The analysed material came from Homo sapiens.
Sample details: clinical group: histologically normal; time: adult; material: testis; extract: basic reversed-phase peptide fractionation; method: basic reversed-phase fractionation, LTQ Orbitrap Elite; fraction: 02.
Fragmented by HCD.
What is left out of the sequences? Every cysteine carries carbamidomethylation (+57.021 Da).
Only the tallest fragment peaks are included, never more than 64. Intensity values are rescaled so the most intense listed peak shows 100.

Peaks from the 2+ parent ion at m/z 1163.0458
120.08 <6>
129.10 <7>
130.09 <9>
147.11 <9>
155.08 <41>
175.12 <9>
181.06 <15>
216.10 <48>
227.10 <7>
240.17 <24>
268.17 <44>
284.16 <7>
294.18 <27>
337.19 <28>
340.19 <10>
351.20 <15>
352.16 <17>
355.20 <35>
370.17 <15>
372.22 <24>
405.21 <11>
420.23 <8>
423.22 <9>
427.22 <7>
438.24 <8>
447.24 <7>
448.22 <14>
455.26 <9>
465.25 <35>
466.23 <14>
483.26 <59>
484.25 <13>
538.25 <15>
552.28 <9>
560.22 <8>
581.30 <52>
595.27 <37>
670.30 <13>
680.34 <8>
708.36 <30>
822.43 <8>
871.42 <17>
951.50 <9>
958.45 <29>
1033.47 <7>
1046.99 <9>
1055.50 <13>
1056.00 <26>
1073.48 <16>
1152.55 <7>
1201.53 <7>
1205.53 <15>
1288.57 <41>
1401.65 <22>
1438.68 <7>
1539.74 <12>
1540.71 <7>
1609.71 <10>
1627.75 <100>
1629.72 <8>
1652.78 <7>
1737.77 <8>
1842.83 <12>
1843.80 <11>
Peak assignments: [(120.08, "immonium F"), (129.10, "y1-H2O"), (130.09, "y1-NH3"), (147.11, "y1"), (155.08, "int(PG)"), (216.10, "b2"), (227.10, "int(PE)"), (268.17, "int(PGL)"), (294.18, "y2"), (340.19, "int(PEL)"), (352.16, "b4-H2O"), (355.20, "int(PGLS)"), (370.17, "b4"), (405.21, "y3-H2O"), (423.22, "y3"), (427.22, "int(PELS)"), (455.26, "a5"), (465.25, "b5-H2O"), (466.23, "b5-NH3"), (483.26, "b5"), (538.25, "y4"), (552.28, "b6-H2O"), (595.27, "y5"), (670.30, "int(PELSQD)"), (680.34, "b7-H2O"), (708.36, "y6"), (871.42, "y7"), (958.45, "y8"), (1046.99, "y19-NH3^2"), (1055.50, "y19^2"), (1056.00, "y19^2+i"), (1073.48, "y9"), (1201.53, "y10"), (1288.57, "y11"), (1401.65, "y12"), (1627.75, "y14"), (1842.83, "y16")]
Sequence: SQPGLSQPELSQDSYLGDEFK
ID confidence: 99%
Molecular formula: C101H153N25O38
Theoretical neutral mass: 2324.0808 Da
Bond coverage: 16 of 20
From protein: Regulator of nonsense transcripts 1 (UPF1, Q92900)
Neutral mass: 2324.077 Da
Order not shown by the fragments: S1-Q2, P3-G4, S6-Q7, P8-E9